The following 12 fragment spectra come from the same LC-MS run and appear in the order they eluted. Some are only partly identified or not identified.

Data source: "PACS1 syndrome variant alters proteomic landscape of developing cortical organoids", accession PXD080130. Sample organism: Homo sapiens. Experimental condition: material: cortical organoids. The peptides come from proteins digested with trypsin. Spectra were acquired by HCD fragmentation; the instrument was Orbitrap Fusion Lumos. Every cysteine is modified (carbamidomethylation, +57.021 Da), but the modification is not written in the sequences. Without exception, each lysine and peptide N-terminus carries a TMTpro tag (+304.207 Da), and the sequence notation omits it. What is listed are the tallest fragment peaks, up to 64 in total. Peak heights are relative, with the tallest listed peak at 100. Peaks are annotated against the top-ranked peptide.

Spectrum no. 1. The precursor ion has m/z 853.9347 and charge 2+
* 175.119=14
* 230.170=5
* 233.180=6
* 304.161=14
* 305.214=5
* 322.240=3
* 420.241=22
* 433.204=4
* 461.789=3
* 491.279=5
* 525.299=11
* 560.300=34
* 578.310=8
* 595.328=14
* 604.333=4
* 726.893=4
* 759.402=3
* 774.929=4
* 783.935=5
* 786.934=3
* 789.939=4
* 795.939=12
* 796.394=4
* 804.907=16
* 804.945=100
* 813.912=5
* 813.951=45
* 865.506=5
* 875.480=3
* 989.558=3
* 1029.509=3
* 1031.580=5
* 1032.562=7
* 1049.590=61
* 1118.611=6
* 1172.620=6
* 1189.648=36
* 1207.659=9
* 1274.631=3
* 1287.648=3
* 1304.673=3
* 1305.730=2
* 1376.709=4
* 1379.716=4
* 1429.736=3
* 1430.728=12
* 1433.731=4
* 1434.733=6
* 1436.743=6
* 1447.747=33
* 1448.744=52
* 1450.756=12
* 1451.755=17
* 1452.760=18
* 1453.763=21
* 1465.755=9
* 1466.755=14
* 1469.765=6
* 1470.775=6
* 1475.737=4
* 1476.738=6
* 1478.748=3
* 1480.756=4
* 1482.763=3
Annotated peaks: y1 at 175.119; y2 at 304.161; y3 at 433.204; y4 at 865.506; y6 at 1049.590; y6++ at 525.299; b1 at 420.241; b2 at 491.279; y6-H2O at 1031.580; y6-NH3 at 1032.562; y7-H3PO4 at 1118.611; y8-H3PO4 at 1189.648; y8-H3PO4++ at 595.328; b3-H3PO4 at 560.300; b7-H3PO4 at 1305.730; parent-H3PO4++ at 804.945; internal PSKEE at 875.480; intact tag at 305.214
Rank 1: DAS[+79.9663]PSKEER
Est. probability: 99%
Measured neutral mass: 1705.855 Da

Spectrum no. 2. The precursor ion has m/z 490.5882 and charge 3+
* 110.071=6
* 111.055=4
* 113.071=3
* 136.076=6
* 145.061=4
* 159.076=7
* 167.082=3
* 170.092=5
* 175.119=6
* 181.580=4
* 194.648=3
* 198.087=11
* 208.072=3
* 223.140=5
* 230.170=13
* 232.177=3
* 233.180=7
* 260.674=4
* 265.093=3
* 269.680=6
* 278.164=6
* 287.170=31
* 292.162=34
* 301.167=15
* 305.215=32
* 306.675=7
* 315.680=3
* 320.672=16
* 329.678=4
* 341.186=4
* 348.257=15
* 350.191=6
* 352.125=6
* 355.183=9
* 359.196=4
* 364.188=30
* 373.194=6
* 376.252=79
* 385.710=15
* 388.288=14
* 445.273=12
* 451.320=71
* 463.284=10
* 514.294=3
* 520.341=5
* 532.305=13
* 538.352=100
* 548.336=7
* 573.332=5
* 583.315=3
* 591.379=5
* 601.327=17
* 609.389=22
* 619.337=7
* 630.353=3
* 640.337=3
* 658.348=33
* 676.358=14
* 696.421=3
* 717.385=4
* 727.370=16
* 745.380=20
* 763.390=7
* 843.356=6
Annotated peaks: y1 at 451.320; y2 at 538.352; y2++ at 269.680; y3 at 609.389; y4 at 696.421; b1 at 376.252; b2 at 463.284; y2-H2O at 520.341; y2-H2O++ at 260.674; y3-H2O at 591.379; b2-H2O at 445.273; b3-H3PO4 at 532.305; b4-H3PO4 at 619.337; b5-H3PO4 at 676.358; b6-H3PO4 at 763.390; b6-H2O at 843.356; a1 at 348.257; internal SG at 145.061; internal SA at 159.076; intact tag at 305.215
Rank 1: ASS[+79.9663]SGSASK
Est. probability: 65%
Other candidates: ASSS[+79.9663]GSASK [30%]
Localization is not certain.
Measured neutral mass: 1468.743 Da

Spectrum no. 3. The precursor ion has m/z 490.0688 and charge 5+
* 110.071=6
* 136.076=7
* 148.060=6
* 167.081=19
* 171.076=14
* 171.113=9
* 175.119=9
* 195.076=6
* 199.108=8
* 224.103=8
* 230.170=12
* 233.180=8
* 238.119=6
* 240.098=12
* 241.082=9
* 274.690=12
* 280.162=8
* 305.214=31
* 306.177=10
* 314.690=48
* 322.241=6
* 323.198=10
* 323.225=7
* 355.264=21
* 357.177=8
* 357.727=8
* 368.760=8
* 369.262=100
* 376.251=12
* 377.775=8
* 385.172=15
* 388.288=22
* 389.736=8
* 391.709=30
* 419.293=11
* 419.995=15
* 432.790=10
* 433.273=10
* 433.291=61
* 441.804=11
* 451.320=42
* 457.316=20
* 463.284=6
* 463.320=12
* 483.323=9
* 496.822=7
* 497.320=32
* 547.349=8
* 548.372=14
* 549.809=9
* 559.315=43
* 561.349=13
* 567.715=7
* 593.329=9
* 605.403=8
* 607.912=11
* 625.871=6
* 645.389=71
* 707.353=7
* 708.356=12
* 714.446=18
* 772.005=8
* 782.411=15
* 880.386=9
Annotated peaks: y1 at 451.320; y2 at 548.372; y2++ at 274.690; b1++ at 369.262; b2++ at 433.291; b3++ at 497.320; b4++ at 561.349; b5++ at 625.871; y4-H3PO4 at 714.446; y4-H3PO4++ at 357.727; y8-H3PO4++ at 549.809; internal EPTG at 385.172; intact tag at 305.214
Rank 1: KQQQEPTGEPS[+79.9663]PK
Est. probability: 99%
Measured neutral mass: 2445.308 Da

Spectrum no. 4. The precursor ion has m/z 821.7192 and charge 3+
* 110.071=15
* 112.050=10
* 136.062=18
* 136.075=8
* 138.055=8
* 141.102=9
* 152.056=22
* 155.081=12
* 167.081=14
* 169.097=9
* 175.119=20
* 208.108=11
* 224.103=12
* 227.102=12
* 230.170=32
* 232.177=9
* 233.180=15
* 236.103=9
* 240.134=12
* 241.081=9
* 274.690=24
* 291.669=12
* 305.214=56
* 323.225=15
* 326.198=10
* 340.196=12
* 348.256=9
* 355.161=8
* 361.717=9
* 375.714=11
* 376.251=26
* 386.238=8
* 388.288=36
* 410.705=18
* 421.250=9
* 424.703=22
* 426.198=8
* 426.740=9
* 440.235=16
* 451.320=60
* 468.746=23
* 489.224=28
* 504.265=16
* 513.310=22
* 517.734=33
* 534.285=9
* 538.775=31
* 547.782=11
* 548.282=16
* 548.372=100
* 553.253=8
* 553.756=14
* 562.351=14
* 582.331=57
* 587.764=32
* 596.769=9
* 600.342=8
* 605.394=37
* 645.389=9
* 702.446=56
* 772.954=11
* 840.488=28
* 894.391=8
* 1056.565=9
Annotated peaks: y1 at 451.320; y2 at 548.372; y2++ at 274.690; y3 at 605.394; y4 at 702.446; b1 at 376.251; b2 at 513.310; b5++ at 424.703; b6++ at 489.224; b7++ at 517.734; b8++ at 553.253; b9++ at 596.769; y5-H3PO4++ at 386.238; b3-H3PO4 at 582.331; b3-H3PO4++ at 291.669; b4-H3PO4++ at 340.196; b5-H3PO4++ at 375.714; b6-H3PO4++ at 440.235; b7-H3PO4++ at 468.746; b8-H3PO4++ at 504.265; b9-H3PO4++ at 547.782; b9-H2O++ at 587.764; a1 at 348.256; internal PA-CO at 141.102; internal PG at 155.081; internal PA at 169.097; internal PAEG at 355.161; internal PAEGA at 426.198; imm. H at 110.071; intact tag at 305.214
Rank 1: AHS[+79.9663]PAEGASVESSS[+79.9663]PGPK
Est. probability: 75%
Other candidates: AHS[+79.9663]PAEGASVES[+79.9663]SSPGPK [15%]; AHS[+79.9663]PAEGASVESS[+79.9663]SPGPK [10%]
Localization is not certain.
Measured neutral mass: 2462.136 Da

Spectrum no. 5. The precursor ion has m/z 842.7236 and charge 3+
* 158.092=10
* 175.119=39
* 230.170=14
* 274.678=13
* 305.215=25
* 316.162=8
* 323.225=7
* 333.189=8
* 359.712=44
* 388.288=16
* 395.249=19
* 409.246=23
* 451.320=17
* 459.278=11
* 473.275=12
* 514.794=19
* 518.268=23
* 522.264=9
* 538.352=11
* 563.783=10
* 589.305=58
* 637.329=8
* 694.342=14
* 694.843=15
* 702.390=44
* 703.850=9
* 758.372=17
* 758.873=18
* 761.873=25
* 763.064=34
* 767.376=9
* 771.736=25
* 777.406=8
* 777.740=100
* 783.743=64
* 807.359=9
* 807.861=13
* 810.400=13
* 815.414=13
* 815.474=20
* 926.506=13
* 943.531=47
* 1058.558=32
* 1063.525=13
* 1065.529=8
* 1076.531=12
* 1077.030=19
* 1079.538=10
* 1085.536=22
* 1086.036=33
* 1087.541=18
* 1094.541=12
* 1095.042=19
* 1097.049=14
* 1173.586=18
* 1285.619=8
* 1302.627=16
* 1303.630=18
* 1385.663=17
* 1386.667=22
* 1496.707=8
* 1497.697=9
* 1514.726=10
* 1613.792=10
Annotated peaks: y1 at 175.119; y3 at 333.189; y5 at 518.268; y6 at 589.305; y7 at 702.390; y8 at 815.474; y9 at 943.531; y10 at 1058.558; y11 at 1173.586; y12 at 1302.627; b2++ at 274.678; b6++ at 522.264; y1-NH3 at 158.092; y3-NH3 at 316.162; y9-NH3 at 926.506; y13-H3PO4 at 1385.663; b4-H3PO4++ at 359.712; b5-H3PO4++ at 409.246; b6-H3PO4++ at 473.275; b7-H3PO4++ at 563.783; b11-H3PO4++ at 807.359; intact tag at 305.215; b11-H3PO4++ M+1 at 807.861; y12 M+1 at 1303.630; y13-H3PO4 M+1 at 1386.667
Rank 1: SRTS[+79.9663]VQT[+79.9663]EDDQLIAGQSAR
Est. probability: 80%
Other candidates: SRT[+79.9663]SVQT[+79.9663]EDDQLIAGQSAR [10%]; S[+79.9663]RTSVQT[+79.9663]EDDQLIAGQSAR [5%]
Localization is not certain.
Measured neutral mass: 2525.149 Da

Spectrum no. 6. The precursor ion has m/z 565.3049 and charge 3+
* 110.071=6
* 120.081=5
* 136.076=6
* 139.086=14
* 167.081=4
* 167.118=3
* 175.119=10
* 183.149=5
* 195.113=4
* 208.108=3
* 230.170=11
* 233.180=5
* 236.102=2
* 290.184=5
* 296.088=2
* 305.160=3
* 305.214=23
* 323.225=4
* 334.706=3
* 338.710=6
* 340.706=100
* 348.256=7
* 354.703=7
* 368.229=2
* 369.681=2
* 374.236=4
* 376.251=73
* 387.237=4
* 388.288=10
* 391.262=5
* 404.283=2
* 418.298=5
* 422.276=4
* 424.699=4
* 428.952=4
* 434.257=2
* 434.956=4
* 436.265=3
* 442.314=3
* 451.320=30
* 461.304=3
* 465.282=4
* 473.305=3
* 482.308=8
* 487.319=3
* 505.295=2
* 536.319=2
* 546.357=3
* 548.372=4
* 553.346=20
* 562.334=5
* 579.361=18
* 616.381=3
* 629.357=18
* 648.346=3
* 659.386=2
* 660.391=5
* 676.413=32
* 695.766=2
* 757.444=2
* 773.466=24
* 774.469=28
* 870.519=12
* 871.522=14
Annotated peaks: y1 at 175.119; y4 at 482.308; y5 at 579.361; y5++ at 290.184; y6 at 676.413; y6++ at 338.710; y7 at 773.466; y7++ at 387.237; y8 at 870.519; b1 at 376.251; b2 at 473.305; y3-NH3 at 368.229; y4-NH3 at 465.282; y5-NH3 at 562.334; y6-NH3 at 659.386; b4-H3PO4 at 629.357; a1 at 348.256; intact tag at 305.214
Rank 1: APSS[+79.9663]PPPPPPPLR
Est. probability: 75%
Other candidates: APS[+79.9663]SPPPPPPPLR [20%]
Localization is not certain.
Measured neutral mass: 1692.893 Da

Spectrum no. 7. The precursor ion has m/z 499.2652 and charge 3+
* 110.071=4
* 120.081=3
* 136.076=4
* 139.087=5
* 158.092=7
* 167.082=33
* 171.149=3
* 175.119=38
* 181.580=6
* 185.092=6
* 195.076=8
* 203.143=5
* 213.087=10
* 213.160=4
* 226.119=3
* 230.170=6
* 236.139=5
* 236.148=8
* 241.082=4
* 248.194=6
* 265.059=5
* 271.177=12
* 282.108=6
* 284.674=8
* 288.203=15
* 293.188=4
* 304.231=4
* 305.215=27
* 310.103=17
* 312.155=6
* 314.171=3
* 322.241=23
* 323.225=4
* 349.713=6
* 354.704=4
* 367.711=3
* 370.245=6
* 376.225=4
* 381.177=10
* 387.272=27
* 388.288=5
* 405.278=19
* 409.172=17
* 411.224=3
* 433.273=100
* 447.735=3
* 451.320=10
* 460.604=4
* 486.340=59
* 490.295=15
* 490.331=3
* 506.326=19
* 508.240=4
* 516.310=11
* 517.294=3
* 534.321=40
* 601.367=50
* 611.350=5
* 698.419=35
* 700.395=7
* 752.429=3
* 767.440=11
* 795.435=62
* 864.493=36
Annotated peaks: y1 at 175.119; y2 at 288.203; y3 at 387.272; y4 at 486.340; y5 at 601.367; y6 at 698.419; y6++ at 349.713; b1 at 433.273; b2 at 534.321; y1-NH3 at 158.092; y2-NH3 at 271.177; y3-NH3 at 370.245; y7-H3PO4 at 767.440; y8-H3PO4 at 864.493; b2-H2O at 516.310; b2-NH3 at 517.294; b4-H3PO4 at 700.395; a1 at 405.278; a2 at 506.326; internal PD-CO at 185.092; internal PD at 213.087; internal VL at 213.160; internal PS[+79.9663] at 265.059; internal PDV at 312.155; internal DVV at 314.171; internal PDVV at 411.224; intact tag at 305.215
Rank 1: QTPS[+79.9663]PDVVLR
Est. probability: 99%
Measured neutral mass: 1494.774 Da

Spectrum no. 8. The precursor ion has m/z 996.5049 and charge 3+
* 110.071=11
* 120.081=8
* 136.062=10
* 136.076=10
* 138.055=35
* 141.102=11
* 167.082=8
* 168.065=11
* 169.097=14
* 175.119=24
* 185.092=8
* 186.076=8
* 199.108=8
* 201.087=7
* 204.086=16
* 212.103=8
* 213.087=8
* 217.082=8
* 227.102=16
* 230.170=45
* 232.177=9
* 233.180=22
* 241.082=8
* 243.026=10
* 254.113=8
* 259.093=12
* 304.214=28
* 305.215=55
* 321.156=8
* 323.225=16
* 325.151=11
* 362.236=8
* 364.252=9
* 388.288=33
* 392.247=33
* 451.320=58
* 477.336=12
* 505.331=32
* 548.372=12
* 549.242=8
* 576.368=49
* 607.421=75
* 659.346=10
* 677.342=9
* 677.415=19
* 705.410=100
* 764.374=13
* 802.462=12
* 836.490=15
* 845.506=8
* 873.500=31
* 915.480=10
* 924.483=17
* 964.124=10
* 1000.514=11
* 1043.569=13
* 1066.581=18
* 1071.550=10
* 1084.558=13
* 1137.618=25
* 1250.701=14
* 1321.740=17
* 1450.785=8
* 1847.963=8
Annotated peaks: y1 at 175.119; y2 at 607.421; y2++ at 304.214; y5 at 836.490; y7 at 1066.581; y8 at 1137.618; y9 at 1250.701; y10 at 1321.740; y11 at 1450.785; b1 at 392.247; b2 at 505.331; b3 at 576.368; b4 at 705.410; b5 at 802.462; b6 at 873.500; b8-H3PO4 at 1043.569; a1 at 364.252; a2 at 477.336; a3 at 548.372; a4 at 677.415; a6 at 845.506; internal PA-CO at 141.102; internal PA at 169.097; internal EP-CO at 199.108; internal AE at 201.087; internal PGG at 212.103; internal EP at 227.102; intact tag at 305.215
Rank 1: SLAEPATS[+79.9663]PGGNAEALATEGGDKR
Est. probability: 80%
Other candidates: SLAEPAT[+79.9663]SPGGNAEALATEGGDKR [20%]
Localization is not certain.
Measured neutral mass: 2986.493 Da

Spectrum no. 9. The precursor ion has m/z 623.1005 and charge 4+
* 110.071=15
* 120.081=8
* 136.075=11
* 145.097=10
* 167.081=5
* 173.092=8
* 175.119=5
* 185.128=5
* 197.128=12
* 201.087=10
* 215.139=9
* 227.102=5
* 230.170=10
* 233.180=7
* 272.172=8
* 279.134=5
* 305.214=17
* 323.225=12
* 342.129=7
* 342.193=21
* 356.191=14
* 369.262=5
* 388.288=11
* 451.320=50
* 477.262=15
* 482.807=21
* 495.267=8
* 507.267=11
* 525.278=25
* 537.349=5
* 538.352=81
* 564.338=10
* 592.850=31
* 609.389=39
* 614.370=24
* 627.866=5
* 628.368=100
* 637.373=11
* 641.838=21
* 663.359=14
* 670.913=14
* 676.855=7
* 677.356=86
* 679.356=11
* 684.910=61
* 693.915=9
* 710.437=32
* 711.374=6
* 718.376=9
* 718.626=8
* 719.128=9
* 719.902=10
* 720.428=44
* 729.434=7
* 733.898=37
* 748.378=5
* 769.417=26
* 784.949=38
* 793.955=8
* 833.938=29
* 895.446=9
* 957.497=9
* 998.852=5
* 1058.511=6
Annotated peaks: y1 at 451.320; y2 at 538.352; y3 at 609.389; y4 at 710.437; b1++ at 369.262; b6++ at 641.838; b7++ at 677.356; b8++ at 733.898; b9++ at 769.417; b10++ at 833.938; b4-H3PO4++ at 482.807; b5-H3PO4++ at 564.338; b6-H3PO4++ at 592.850; b7-H3PO4++ at 628.368; b8-H3PO4++ at 684.910; b9-H3PO4++ at 720.428; b10-H3PO4++ at 784.949; internal TA-CO at 145.097; internal TA at 173.092; internal AL at 185.128; internal IT-H2O at 197.128; internal AE at 201.087; internal IT at 215.139; imm. Y at 136.075; intact tag at 305.214
Rank 1: KTGS[+79.9663]YGALAEITASK
Est. probability: 75%
Other candidates: KT[+79.9663]GSYGALAEITASK [20%]
Localization is not certain.
Measured neutral mass: 2488.373 Da

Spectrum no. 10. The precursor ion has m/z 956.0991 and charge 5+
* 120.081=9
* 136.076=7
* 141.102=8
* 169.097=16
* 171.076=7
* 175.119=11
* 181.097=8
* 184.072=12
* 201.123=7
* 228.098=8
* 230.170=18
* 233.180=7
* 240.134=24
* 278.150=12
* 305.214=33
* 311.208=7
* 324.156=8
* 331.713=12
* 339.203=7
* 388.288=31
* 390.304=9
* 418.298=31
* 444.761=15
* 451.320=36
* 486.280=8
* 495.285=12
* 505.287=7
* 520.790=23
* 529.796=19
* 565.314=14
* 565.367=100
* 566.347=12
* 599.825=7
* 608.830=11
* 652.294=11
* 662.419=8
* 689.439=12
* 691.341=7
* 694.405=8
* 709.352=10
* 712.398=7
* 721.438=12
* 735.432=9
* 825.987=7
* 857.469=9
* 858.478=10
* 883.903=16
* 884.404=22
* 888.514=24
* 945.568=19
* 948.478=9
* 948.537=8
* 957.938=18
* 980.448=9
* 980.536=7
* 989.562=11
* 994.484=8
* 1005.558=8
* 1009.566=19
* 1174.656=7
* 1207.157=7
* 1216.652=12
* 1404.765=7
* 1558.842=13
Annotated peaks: y1 at 451.320; y3 at 712.398; y6 at 1009.566; y6++ at 505.287; y7++ at 721.438; y13++ at 980.536; y20+++ at 857.469; b1 at 418.298; b2 at 565.367; b3 at 662.419; b5 at 888.514; b6 at 989.562; y4-CH4SO at 735.432; y6-CH4SO at 945.568; y7-CH4SO++ at 689.439; y13-CH4SO++ at 948.537; b9-H3PO4 at 1216.652; b13-H3PO4 at 1558.842; a1 at 390.304; internal APA at 240.134; internal PPE at 324.156; internal PAAV at 339.203; imm. F at 120.081; intact tag at 305.214
Rank 1: IFPPETS[+79.9663]ASVAATPPPSTASAPAAVNSSASADKPLSNM[+15.9949]K
Est. probability: 85%
Measured neutral mass: 4775.459 Da

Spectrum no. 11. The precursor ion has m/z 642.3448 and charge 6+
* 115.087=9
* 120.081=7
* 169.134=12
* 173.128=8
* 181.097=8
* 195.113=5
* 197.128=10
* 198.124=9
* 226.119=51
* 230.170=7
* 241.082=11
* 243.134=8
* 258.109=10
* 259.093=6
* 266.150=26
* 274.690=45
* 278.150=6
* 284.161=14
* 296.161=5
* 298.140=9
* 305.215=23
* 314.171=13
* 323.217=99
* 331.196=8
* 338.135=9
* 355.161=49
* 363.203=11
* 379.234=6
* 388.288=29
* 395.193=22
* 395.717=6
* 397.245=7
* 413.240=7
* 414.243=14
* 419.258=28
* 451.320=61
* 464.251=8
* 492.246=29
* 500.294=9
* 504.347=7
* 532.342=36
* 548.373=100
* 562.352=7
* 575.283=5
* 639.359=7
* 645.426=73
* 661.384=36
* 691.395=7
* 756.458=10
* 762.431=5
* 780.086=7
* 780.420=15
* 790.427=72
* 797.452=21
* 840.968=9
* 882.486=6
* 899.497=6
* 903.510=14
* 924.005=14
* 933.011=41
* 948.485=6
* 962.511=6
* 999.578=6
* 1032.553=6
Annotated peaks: y1 at 451.320; y2 at 548.373; y2++ at 274.690; y3 at 645.426; y3++ at 323.217; y6 at 999.578; y6++ at 500.294; b1 at 419.258; b2 at 532.342; b3 at 661.384; b4 at 790.427; b5 at 903.510; b6 at 1032.553; b8++ at 797.452; b9++ at 840.968; y4-H2O at 756.458; b10-H2O++ at 882.486; b11-H3PO4++ at 933.011; a2 at 504.347; a4 at 762.431; internal PV-CO at 169.134; internal PP at 195.113; internal PV at 197.128; internal PQ-CO at 198.124; internal PQ at 226.119; internal EE-H2O at 241.082; internal LE at 243.134; internal QE at 258.109; internal EE at 259.093; internal PPA at 266.150; internal PVS at 284.161; internal PAE at 298.140; internal PQE at 355.161; internal PPPA at 363.203; internal PPAE at 395.193; internal PVSL at 397.245; internal PPPAE at 492.246; internal EK at 562.352; internal EEK at 691.395; intact tag at 305.215
Rank 1: NLEELEEKSTT[+79.9663]PPPAEPVSLPQEPPK
Est. probability: 50%
Other candidates: NLEELEEKST[+79.9663]TPPPAEPVSLPQEPPK [35%]; NLEELEEKS[+79.9663]TTPPPAEPVSLPQEPPK [10%]
Localization is not certain.
Measured neutral mass: 3848.025 Da

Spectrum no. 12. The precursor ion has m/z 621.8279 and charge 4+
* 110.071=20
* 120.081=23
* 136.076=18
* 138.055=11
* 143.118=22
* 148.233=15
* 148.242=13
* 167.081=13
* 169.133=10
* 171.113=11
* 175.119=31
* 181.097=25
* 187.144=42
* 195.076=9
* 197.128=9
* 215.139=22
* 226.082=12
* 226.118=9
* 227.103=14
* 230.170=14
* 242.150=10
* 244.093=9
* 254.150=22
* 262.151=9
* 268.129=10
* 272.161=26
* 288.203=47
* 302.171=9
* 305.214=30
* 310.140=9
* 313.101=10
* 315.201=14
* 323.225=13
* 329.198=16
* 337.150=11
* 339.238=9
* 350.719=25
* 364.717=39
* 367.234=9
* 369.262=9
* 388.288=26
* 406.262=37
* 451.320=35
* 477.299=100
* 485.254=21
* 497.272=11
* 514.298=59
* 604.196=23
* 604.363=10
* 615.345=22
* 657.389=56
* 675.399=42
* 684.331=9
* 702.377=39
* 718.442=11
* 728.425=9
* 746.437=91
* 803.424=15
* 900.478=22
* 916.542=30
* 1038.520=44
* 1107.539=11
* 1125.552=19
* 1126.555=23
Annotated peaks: y1 at 175.119; y2 at 288.203; y4 at 514.298; y5 at 615.345; y6 at 702.377; y7 at 803.424; y8 at 900.478; b1 at 406.262; b2 at 477.299; b4 at 675.399; b5 at 746.437; b7 at 916.542; y4-NH3 at 497.272; y9-H3PO4++ at 485.254; b4-H2O at 657.389; b5-H2O at 728.425; a5 at 718.442; internal LG-CO at 143.118; internal LG at 171.113; internal IT-CO at 187.144; internal IT-H2O at 197.128; internal IT at 215.139; internal PE at 227.103; internal ALG at 242.150; internal GIT-H2O at 254.150; internal GIT at 272.161; internal TLS at 302.171; intact tag at 305.214
Rank 1: TAPTALGITLSSS[+79.9663]PTSTPELR
Est. probability: 80%
Other candidates: TAPTALGIT[+79.9663]LSSSPTSTPELR [5%]; TAPTALGITLS[+79.9663]SSPTSTPELR [5%]
Localization is not certain.
Measured neutral mass: 2483.282 Da